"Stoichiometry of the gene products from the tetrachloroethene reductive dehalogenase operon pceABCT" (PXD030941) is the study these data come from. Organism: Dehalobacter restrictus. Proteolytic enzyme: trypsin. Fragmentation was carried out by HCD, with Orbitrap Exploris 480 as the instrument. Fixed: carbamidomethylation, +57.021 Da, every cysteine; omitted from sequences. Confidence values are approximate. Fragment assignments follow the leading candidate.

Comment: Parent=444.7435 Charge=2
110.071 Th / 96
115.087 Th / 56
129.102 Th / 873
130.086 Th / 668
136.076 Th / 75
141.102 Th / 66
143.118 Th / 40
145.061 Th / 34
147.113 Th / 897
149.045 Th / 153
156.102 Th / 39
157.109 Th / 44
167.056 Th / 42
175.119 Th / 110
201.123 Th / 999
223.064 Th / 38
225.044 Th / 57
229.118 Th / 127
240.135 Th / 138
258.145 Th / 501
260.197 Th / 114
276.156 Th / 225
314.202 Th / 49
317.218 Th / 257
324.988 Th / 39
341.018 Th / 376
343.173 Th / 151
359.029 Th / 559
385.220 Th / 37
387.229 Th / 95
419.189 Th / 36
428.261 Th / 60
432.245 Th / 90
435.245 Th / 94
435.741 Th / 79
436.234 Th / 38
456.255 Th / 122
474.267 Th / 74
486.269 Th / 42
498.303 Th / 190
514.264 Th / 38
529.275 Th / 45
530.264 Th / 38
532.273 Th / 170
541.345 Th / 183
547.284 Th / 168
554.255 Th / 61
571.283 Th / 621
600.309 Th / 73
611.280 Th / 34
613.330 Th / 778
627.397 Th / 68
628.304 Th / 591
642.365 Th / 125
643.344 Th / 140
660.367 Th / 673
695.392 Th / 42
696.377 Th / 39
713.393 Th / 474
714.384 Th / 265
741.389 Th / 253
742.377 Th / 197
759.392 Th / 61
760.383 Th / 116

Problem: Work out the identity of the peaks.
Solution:
129.102 y1-H2O
130.086 y1-NH3
147.113 y1
201.123 a2
229.118 b2
258.145 y2-H2O
276.156 y2
385.220 int IRD
387.229 y6²⁺
435.741 precursor-H2O²⁺
436.234 precursor-NH3²⁺
498.303 b4
514.264 int IRDE
529.275 y4-H2O
547.284 y4
613.330 b5
643.344 y5-NH3
660.367 y5
742.377 b6

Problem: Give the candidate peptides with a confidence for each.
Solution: DIIRDEK 99%
Probable co-eluting peptide: RGEIDGLK (2+), giving y2 260.197, y3 317.218, b3 343.173, y4 432.245, b4 456.255, b5 571.283, b6 628.304, b7 741.389